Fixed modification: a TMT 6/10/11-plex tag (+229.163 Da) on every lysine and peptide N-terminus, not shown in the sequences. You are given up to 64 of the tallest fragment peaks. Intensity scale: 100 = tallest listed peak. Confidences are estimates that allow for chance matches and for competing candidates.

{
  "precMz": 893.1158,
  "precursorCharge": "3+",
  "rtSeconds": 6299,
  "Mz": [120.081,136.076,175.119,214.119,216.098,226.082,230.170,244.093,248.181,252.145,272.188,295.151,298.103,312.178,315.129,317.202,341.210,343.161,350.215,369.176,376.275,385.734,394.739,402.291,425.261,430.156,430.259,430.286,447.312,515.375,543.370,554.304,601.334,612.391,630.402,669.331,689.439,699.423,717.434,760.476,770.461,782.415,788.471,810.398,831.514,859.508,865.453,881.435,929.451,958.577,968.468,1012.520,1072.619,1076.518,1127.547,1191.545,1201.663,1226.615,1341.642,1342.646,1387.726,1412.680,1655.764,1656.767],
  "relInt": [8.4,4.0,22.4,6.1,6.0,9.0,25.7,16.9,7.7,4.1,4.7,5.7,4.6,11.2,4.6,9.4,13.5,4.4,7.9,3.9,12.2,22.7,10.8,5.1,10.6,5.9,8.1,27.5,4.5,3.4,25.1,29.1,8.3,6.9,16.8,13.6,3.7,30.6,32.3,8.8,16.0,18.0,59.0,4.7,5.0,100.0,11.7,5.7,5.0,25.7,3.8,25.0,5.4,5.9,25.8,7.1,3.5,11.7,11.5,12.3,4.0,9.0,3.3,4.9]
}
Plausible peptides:
- SIISSAAVNEADVDFM[Oxidation]LDEIHR (prob. 0.99)
Intensity explained: 85%; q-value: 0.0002; Organism: Drosophila melanogaster; Neutral mass: 2676.326 Da; Residues whose order the peaks leave open: A11-D12
Assigned peaks: 120.081 [immonium F]; 175.119 [y1]; 214.119 [internal-VN]; 216.098 [internal-NE-CO]; 226.082 [internal-NE-H2O]; 230.170 [cleaved tag]; 244.093 [internal-NE]; 295.151 [y2-NH3]; 312.178 [y2]; 315.129 [internal-NEA]; 317.202 [b1]; 343.161 [internal-VNE]; 402.291 [a2]; 425.261 [y3]; 430.156 [internal-NEAD]; 430.286 [b2]; 515.375 [a3]; 543.370 [b3]; 554.304 [y4]; 612.391 [b4-H2O]; 630.402 [b4]; 669.331 [y5]; 689.439 [a5]; 699.423 [b5-H2O]; 717.434 [b5]; 760.476 [a6]; 770.461 [b6-H2O]; 782.415 [y6]; 788.471 [b6]; 831.514 [a7]; 859.508 [b7]; 865.453 [y7-CH4SO]; 929.451 [y7]; 958.577 [b8]; 1012.520 [y8-CH4SO]; 1072.619 [b9]; 1076.518 [y8]; 1127.547 [y9-CH4SO]; 1191.545 [y9]; 1201.663 [b10]; 1226.615 [y10-CH4SO]; 1341.642 [y11-CH4SO]; 1342.646 [y11-CH4SO isotope]; 1387.726 [b12]; 1412.680 [y12-CH4SO]; 1655.764 [y14-CH4SO]; 1656.767 [y14-CH4SO isotope]

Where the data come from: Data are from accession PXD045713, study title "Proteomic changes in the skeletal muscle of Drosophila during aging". The sample under study is from Drosophila melanogaster. Sample details: run type: fraction series; strain: w1118; material: thorax (skeletal muscle), male; mixed conditions: age 1 week and 8 weeks; fraction: 14. Proteins were proteolysed with trypsin. Mass spectrometer Orbitrap Fusion, fragmentation HCD.